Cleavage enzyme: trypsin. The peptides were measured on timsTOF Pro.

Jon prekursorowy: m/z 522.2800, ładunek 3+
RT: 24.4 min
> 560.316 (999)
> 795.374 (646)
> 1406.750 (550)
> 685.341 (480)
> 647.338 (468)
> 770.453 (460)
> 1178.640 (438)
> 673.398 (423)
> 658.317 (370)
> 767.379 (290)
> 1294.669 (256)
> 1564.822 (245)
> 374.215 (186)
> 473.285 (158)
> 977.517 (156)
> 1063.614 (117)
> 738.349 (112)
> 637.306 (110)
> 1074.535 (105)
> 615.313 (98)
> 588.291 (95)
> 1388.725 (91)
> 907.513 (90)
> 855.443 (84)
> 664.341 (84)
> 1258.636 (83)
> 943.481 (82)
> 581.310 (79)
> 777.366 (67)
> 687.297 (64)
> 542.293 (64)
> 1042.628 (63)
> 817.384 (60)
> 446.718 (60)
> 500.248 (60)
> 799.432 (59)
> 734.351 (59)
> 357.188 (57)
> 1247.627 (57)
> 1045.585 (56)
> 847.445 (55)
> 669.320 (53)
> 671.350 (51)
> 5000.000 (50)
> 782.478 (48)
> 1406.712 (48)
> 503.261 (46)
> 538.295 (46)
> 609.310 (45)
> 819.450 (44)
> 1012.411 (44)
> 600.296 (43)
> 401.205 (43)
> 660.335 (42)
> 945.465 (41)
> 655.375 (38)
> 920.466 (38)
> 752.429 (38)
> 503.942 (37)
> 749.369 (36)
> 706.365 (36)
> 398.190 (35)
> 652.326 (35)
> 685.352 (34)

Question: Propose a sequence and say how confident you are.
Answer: {"GTLDDRHPLSVGAAR": "high"}

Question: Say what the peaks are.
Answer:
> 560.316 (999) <y6>
> 795.374 (646) <b7>
> 1406.750 (550) <y13>
> 685.341 (480) <?>
> 647.338 (468) <y12(2+)>
> 770.453 (460) <y8>
> 1178.640 (438) <y11>
> 673.398 (423) <y7>
> 658.317 (370) <b6>
> 767.379 (290) <a7>
> 1294.669 (256) <?>
> 1564.822 (245) <precursor>
> 374.215 (186) <y4>
> 473.285 (158) <y5>
> 977.517 (156) <?>
> 1063.614 (117) <y10>
> 738.349 (112) <?>
> 637.306 (110) <?>
> 1074.535 (105) <b10-H2O>
> 615.313 (98) <?>
> 588.291 (95) <?>
> 1388.725 (91) <?>
> 907.513 (90) <y9>
> 855.443 (84) <?>
> 664.341 (84) <?>
> 1258.636 (83) <?>
> 943.481 (82) <?>
> 581.310 (79) <y11-NH3(2+)>
> 777.366 (67) <b7-H2O>
> 687.297 (64) <?>
> 542.293 (64) <?>
> 1042.628 (63) <?>
> 817.384 (60) <?>
> 446.718 (60) <b8(2+)>
> 500.248 (60) <internal-LDDR>
> 799.432 (59) <?>
> 734.351 (59) <?>
> 357.188 (57) <y4-NH3>
> 1247.627 (57) <?>
> 1045.585 (56) <?>
> 847.445 (55) <?>
> 669.320 (53) <?>
> 671.350 (51) <?>
> 5000.000 (50) <?>
> 782.478 (48) <?>
> 1406.712 (48) <?>
> 503.261 (46) <b9(2+)>
> 538.295 (46) <?>
> 609.310 (45) <?>
> 819.450 (44) <?>
> 1012.411 (44) <?>
> 600.296 (43) <?>
> 401.205 (43) <?>
> 660.335 (42) <b13(2+)>
> 945.465 (41) <?>
> 655.375 (38) <?>
> 920.466 (38) <?>
> 752.429 (38) <?>
> 503.942 (37) <?>
> 749.369 (36) <?>
> 706.365 (36) <?>
> 398.190 (35) <b7(2+)>
> 652.326 (35) <?>
> 685.352 (34) <?>

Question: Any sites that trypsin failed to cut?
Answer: 1 altogether: after R6.

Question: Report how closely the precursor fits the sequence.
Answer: By calculation the m/z is 522.2779, which means an error of +4.1 ppm.